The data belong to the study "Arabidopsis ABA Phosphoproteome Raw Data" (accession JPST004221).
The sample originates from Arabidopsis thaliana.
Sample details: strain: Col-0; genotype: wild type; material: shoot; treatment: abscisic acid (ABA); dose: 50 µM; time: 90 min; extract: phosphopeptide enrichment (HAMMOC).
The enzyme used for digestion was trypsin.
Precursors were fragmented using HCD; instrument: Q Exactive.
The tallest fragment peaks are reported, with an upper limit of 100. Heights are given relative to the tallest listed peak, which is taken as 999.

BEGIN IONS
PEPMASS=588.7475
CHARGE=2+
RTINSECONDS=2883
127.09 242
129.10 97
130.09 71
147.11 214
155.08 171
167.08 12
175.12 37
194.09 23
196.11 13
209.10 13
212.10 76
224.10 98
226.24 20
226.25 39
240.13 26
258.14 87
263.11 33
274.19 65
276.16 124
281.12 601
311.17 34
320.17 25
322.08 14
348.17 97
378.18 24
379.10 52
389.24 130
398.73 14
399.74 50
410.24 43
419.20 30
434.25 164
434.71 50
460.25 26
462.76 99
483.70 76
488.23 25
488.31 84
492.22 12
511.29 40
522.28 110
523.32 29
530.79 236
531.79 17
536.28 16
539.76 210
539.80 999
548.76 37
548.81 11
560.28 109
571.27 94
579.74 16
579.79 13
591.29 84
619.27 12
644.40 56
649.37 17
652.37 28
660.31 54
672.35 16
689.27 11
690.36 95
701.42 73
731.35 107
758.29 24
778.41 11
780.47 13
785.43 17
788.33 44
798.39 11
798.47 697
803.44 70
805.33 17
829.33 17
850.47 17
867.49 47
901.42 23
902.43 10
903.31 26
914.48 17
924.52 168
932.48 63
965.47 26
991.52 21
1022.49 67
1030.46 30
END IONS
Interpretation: [Gln->pyro-Glu]-QVHAS[Phospho]MGEVR (90%)
Precursor error: +0.8 ppm; Explained intensity: 14%; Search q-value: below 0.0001; Observed mass: 1175.480 Da
Fragment matches:
175.12: y1
274.19: y2
320.17: a3
348.17: b3
419.20: b4
434.71: y8-H3PO4 2+
460.25: y4
483.70: y8 2+
488.23: b5-H3PO4
539.76: prec-H3PO4 2+
579.74: prec-H2O 2+
591.29: y5
619.27: b6-H3PO4
660.31: y6-H3PO4
731.35: y7-H3PO4
758.29: y6
805.33: b8-H3PO4
829.33: y7
903.31: b8